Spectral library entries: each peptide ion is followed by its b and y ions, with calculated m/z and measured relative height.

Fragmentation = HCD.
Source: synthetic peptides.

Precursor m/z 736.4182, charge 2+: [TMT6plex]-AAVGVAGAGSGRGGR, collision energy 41
175.119 13 y1
289.162 16 y3
301.207 71 b1
372.244 100 b2
471.313 53 b3
528.334 40 b4
586.318 6 y14^2
592.341 10 b12^2
627.403 38 b5
646.338 5 y7
649.362 18 b14^2
698.440 20 b6
755.461 11 b7
774.397 7 y9
826.498 9 b8
845.434 29 y10
883.520 5 b9
944.502 13 y11
1001.523 13 y12

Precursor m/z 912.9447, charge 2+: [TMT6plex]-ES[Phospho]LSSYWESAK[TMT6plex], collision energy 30
359.213 86 b1
376.276 84 y1
447.313 41 y2
526.211 31 b2
534.345 100 y3
639.295 9 b3
663.387 46 y4
726.327 8 b4
849.467 76 y5
976.423 2 b6
1012.530 34 y6
1099.562 35 y7
1186.594 49 y8
1291.545 9 b8
1299.678 39 y9
1466.677 5 y10

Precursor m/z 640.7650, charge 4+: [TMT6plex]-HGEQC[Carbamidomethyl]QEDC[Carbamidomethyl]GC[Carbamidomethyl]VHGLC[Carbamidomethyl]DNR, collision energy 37
175.119 9 y1
184.118 13 b1^2
212.629 10 b2^2
277.150 32 b3^2
289.162 91 y2
341.180 66 b4^2
367.229 33 b1
404.189 5 y3
421.195 30 b5^2
424.251 22 b2
436.196 23 y7^2
449.850 3 y11^3
485.224 7 b6^2
485.730 7 y8^2
549.745 6 b7^2
553.293 94 b3
564.219 23 y4
565.745 7 y9^2
594.256 20 y10^2
607.259 4 b8^2
674.271 37 y11^2
677.304 12 y5
681.352 62 b4
731.785 26 y12^2
734.325 100 y6
796.306 19 y13^2
841.382 12 b5
871.384 63 y7
940.351 5 y15^2
970.452 15 y8
1187.504 6 y10
1347.535 3 y11

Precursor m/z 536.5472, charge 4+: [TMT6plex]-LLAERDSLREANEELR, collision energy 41
175.119 87 y1
288.203 100 y2
343.254 58 b1
377.204 4 y9^3
406.763 5 b5^2
417.246 21 y3
428.593 7 b9^3
456.338 52 b2
464.277 39 b6^2
496.590 6 y12^3
507.793 27 b7^2
527.375 39 b3
533.300 26 b12^3
546.288 20 y4
564.335 21 b8^2
565.302 5 y9^2
576.314 39 b13^3
600.978 6 y15^3
608.818 53 y10^2
619.329 51 b14^3
656.418 19 b4
657.023 6 b15^3
660.331 24 y5
666.331 33 y11^2
731.368 22 y6
860.411 17 y7
927.546 18 b6